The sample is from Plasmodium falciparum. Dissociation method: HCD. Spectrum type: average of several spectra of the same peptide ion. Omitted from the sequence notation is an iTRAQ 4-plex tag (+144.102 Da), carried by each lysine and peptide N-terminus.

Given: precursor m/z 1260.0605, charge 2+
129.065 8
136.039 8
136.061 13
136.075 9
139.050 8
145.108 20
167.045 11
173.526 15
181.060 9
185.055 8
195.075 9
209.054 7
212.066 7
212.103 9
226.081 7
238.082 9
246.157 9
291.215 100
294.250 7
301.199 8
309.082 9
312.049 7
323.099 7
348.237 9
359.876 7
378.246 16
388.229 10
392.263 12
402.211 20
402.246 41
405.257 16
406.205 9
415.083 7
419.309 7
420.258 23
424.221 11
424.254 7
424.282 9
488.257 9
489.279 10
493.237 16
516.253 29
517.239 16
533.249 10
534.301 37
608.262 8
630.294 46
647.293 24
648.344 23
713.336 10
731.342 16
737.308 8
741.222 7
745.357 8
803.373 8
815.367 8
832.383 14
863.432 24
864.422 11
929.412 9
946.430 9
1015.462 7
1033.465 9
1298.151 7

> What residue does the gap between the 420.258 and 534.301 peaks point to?
The distance between the peaks is 114.043, which fits the residue mass of asparagine (N), 114.043.

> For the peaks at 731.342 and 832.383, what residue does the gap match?
Measured gap 101.041 versus residue mass 101.048: a match to threonine (T).

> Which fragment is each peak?
y(1)+ +K	291.215
y(2)+ +E	420.258
y(3)+ +N	534.301
y(4)+ +N	648.344
y(6)+ +TN	863.432
b(2)+ +EQ	402.211
b(3)+ +N	516.253
b(4)+ +N	630.294
b(5)+ +T	731.342
b(6)+ +T	832.383
b(7)+ +N	946.430
b(8)+ +S	1033.465
y(2)-H2O+	402.246
y(5)-NH3+	745.357
b(5)-H2O+	713.336
b(6)-NH3+	815.367
b(7)-NH3+	929.412
b(8)-H2O+	1015.462
a(1)+	246.157
a(3)+	488.257
intact tag	145.108
y(6)+ iso1	864.422

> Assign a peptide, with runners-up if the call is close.
1) EQNNTTNSLIDS[Phospho]DTNNNEK (90%)
2) EQNNTTNS[Phospho]LIDSDTNNNEK (5%)
The peaks do not settle the modification site.